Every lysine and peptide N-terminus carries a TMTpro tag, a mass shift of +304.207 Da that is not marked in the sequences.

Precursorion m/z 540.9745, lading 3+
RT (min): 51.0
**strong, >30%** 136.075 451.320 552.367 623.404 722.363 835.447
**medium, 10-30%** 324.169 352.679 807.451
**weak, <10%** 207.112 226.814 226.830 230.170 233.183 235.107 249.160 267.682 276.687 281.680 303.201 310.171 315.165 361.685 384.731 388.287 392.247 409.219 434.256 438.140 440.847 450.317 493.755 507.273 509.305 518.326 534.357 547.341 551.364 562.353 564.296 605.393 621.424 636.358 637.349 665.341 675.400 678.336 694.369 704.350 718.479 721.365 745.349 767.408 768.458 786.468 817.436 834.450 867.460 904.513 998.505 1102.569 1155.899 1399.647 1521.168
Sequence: SDGTGLYATK (99%)
Formula: C59[13C]14H119N13[15N]4O23 | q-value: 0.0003 | Species: Bdellovibrio bacteriovorus | Residues the ladder does not order: none
What each peak is: 136.08 Y immonium; 207.11 YA-CO internal; 235.11 YA internal; 267.68 y(2)-H2O++; 276.69 y(2)++; 303.20 y(3)-H2O++; 384.73 y(4)-H2O++; 392.25 b(1); 451.32 y(1); 507.27 b(2); 534.36 y(2)-H2O; 552.37 y(2); 564.30 b(3); 605.39 y(3)-H2O; 623.40 y(3); 637.35 a(4); 665.34 b(4); 694.37 a(5); 704.35 b(5)-H2O; 722.36 b(5); 768.46 y(4)-H2O; 786.47 y(4); 807.45 a(6); 817.44 b(6)-H2O; 835.45 b(6); 998.51 b(7)

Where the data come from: The sample was prepared from Bdellovibrio bacteriovorus HD100. Proteins were subjected to digestion with trypsin. The instrument was Orbitrap Fusion Lumos.